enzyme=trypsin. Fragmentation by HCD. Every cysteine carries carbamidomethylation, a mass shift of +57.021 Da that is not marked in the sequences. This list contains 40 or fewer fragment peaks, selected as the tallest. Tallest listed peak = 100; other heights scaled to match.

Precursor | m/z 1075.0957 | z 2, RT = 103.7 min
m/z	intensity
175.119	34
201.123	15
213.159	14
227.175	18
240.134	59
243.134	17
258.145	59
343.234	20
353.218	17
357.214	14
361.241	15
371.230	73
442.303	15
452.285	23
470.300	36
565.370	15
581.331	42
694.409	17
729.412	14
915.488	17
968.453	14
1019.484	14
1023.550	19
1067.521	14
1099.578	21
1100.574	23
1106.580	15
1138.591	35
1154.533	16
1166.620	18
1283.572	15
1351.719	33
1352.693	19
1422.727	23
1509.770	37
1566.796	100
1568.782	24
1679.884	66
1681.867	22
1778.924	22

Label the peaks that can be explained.
201.123 int SL
213.159 int LV
227.175 int LL
240.134 b3-H2O
258.145 b3
343.234 y3-H2O
353.218 b4-H2O
357.214 int VLGS
361.241 y3
371.230 b4
442.303 a5
452.285 b5-H2O
470.300 b5
565.370 b6-H2O
581.331 y5
694.409 y6
1138.591 y10
1351.719 y12
1422.727 y13
1509.770 y14
1566.796 y15
1679.884 y16
1778.924 y17

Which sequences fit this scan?
GSLLVLGSANVDESLLGYLTK [99%]

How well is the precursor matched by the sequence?
Calculation gives m/z 1075.0912, hence an error of +4.2 ppm.

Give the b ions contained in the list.
b3, b4 and b5.

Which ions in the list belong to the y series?
y3, y5, y6, y10, y12, y13, y14, y15, y16 and y17.

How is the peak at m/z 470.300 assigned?
That's b5 at m/z 470.300, in other words the first 5 residues (GSLLV), charge 1+.